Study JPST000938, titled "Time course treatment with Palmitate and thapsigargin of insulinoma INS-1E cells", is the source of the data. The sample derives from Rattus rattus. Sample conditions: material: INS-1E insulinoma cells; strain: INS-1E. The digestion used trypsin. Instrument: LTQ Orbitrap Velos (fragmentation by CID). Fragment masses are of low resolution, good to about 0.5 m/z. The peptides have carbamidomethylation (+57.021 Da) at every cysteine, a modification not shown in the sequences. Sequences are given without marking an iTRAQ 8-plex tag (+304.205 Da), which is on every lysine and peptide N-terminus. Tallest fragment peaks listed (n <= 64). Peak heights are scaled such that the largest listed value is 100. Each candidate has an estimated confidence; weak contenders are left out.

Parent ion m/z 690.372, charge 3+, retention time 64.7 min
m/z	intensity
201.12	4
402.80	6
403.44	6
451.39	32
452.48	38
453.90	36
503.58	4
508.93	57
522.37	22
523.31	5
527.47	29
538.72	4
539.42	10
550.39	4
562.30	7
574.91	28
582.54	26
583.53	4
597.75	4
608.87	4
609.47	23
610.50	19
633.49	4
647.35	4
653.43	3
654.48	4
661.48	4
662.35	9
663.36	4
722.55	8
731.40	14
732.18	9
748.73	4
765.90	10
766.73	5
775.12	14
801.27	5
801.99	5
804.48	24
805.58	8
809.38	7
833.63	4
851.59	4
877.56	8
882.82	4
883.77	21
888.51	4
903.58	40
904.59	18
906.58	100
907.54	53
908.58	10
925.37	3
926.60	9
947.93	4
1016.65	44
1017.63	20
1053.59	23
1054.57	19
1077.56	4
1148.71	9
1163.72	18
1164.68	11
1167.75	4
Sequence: EQLEVLFPFCVVER
Reliability: confident, 99%
Mods: only the fixed ones
Monoisotopic mass: 2068.0970 Da
Share of listed intensity explained: 68%
Bond coverage: 8 of 13
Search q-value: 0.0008
Order taken from the database: E1-Q2, L3-E4, C10-V12, E13-R14
Annotated peaks: b5^2 452.48; y7^2 453.90; b6^2 508.93; y8^2 527.47; b2 562.30; y9-18^2 574.91; b7^2 582.54; y10^2 633.49; y5 662.35; y5 M+1 663.36; b4 804.48; b4 M+1 805.58; y6 809.38; b12^2 883.77; y7-18 888.51; b5 903.58; b5 M+1 904.59; y7 906.58; y7 M+1 907.54; b6 1016.65; b6 M+1 1017.63; y8 1053.59; y8 M+1 1054.57; b7 1163.72; b7 M+1 1164.68